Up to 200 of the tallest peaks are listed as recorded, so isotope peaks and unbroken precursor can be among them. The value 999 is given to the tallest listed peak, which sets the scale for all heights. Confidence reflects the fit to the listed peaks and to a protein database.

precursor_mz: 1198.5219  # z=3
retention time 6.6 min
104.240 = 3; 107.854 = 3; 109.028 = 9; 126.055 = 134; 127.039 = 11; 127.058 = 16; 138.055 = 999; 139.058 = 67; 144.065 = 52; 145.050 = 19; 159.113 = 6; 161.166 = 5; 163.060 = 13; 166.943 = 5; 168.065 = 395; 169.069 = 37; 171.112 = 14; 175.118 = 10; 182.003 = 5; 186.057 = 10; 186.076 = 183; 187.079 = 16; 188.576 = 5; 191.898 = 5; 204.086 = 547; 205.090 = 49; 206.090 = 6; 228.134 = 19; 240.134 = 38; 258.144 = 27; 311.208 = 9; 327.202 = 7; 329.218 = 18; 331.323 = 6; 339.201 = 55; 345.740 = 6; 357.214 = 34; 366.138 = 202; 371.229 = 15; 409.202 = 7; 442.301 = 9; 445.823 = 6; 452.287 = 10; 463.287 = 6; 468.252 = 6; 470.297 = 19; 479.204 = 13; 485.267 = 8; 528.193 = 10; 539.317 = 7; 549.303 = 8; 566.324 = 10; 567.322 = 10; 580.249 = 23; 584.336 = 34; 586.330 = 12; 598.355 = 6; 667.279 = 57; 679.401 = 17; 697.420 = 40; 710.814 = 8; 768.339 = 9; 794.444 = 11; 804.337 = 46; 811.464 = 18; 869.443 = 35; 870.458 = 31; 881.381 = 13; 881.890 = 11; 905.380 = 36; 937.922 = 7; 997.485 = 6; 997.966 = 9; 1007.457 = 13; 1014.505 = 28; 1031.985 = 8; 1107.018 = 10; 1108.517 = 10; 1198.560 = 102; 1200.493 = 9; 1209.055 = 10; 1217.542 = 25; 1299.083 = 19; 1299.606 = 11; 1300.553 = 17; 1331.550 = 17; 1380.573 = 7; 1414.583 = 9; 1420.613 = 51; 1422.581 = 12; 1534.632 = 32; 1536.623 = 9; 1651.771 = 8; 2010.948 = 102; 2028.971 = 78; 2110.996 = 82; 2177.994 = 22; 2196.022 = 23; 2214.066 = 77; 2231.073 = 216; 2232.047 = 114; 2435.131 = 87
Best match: VASVININPNTTHSTGSC(cam)R with an N-glycan of about 1566 Da, composition not settled
Certainty: 90%
Other candidates: -
Measured neutral mass: 3592.544 Da
Fragment annotation: 138.055 HexNAc fragment; 204.086 HexNAc; 168.065 HexNAc-2H2O; 2231.073 Y1; 366.138 HexHexNAc; 186.076 HexNAc-H2O; 139.058 HexNAc fragment 13C; 667.279 y6; 339.201 b4-H2O; 144.065 HexNAc fragment; 205.090 HexNAc 13C; 804.337 y7; 697.420 b7; 240.134 b3-H2O; 169.069 HexNAc-2H2O 13C; 905.380 y8; 357.214 b4; 584.336 b6; 1014.505 Y0^2; 258.144 b3; 1217.542 y11; 580.249 y5; 228.134 internal IN; 470.297 b5; 811.464 b8; 329.218 a4; 679.401 b7-H2O; 1331.550 y12; 187.079 HexNAc-H2O 13C; 371.229 internal ASVI; 171.112 b2; 479.204 y4; 794.444 b8-NH3; 175.118 y1; 452.287 b5-H2O; 566.324 b6-H2O; 442.301 a5; 327.202 internal VIN

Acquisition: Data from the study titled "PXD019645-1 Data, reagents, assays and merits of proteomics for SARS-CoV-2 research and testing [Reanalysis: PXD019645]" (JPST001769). The enzyme used for digestion was trypsin. Data acquired on Orbitrap Fusion Lumos.